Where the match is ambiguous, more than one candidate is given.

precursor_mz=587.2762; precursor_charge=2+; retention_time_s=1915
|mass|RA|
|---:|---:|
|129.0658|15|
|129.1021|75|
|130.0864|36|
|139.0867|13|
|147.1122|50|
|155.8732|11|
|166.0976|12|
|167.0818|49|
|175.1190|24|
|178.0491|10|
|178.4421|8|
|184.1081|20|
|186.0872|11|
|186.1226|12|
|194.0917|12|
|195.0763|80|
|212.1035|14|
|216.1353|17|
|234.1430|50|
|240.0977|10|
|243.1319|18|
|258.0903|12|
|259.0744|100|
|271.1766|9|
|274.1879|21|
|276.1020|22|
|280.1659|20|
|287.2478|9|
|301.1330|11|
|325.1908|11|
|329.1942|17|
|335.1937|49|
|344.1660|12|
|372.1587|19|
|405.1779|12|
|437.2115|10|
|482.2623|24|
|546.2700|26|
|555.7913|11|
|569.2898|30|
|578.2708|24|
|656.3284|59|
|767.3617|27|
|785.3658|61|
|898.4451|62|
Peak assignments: y1 = 147.1122, y2 = 234.1430, y3 = 335.1937, y4 = 482.2623, y5 = 569.2898, y6 = 656.3284, y7 = 785.3658, y8 = 898.4451, b2 = 276.1020, y1-H2O = 129.1021, y1-NH3 = 130.0864, y2-H2O = 216.1353, y7-H2O = 767.3617, b2-CH4SO = 212.1035, b2-H2O = 258.0903, b2-NH3 = 259.0744, b3-NH3 = 372.1587, p-H2O^2+ = 578.2708, internal-IE = 243.1319
Plausible peptides:
1) QM[Oxidation]IESSFTSK (99%)
Chemical formula: C49H80N12O19S | Calculated mass: 1172.5383 Da | Error: -0.4 ppm | Bond coverage: 8 of 9 | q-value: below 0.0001 | Residues whose order the peaks leave open: Q1-M2

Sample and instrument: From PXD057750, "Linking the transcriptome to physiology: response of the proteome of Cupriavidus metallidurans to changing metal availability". organism=Cupriavidus metallidurans CH34. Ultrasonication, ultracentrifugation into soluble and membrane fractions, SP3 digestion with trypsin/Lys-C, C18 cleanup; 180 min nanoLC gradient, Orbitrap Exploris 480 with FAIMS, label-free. Conditions of this sample: medium: Tris-buffered mineral salt medium with sodium gluconate. Digestion enzyme: trypsin. Instrument = Orbitrap Exploris 480; fragmentation = HCD.